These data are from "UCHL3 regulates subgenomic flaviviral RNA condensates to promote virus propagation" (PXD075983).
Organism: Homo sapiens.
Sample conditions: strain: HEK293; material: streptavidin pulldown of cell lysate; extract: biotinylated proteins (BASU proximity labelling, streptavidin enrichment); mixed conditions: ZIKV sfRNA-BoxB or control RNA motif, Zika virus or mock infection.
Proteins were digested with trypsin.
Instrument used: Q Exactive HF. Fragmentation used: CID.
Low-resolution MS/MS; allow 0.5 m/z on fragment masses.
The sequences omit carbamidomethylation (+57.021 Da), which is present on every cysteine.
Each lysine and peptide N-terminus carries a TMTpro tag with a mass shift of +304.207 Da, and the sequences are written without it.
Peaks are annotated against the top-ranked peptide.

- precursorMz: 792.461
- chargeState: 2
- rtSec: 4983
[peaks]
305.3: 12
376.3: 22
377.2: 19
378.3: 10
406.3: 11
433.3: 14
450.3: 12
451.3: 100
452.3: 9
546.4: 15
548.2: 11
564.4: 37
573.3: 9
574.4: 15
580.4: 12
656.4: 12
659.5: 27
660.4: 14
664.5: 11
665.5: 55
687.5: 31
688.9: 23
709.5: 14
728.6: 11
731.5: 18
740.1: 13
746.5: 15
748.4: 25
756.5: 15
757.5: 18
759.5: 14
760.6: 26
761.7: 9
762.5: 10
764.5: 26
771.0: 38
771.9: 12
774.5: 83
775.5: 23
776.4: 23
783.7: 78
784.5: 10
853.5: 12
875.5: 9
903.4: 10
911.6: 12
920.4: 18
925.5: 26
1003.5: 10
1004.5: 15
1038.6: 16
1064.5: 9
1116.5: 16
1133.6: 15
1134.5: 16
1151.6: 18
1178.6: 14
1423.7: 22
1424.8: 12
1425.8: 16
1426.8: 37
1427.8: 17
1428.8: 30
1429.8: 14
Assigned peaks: y1 +K = 451.3, y2 +E = 580.4, y3 +E = 709.5, y5 +SE = 925.5, y6 +L = 1038.6, y7 +L = 1151.6, b2 +QL = 546.4, b3 +L = 659.5, b4 +S = 746.5, b5 +E = 875.5, b6 +E = 1004.5, b7 +E = 1133.6, b4-H2O = 728.6, b7-NH3 = 1116.5, b1 or y1-H2O = 433.3, precursor-H2O(2+) = 783.7, y1 13C = 452.3, b3 13C = 660.4
Best match: QLLSEEEK
Certainty: very high, 99%
Could also be: none close
Modified residues: only the fixed ones
Chemical formula: C57[13C]14H120N12[15N]4O23
Theoretical neutral mass: 1582.9063 Da
Matched intensity: 32%
Cleavages seen: 7 of 7
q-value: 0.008
Source protein: Dual specificity protein kinase TTK (TTK, P33981)
Protein's organism: Homo sapiens
Observed mass: 1582.907 Da
Order not fixed by the main ion series: none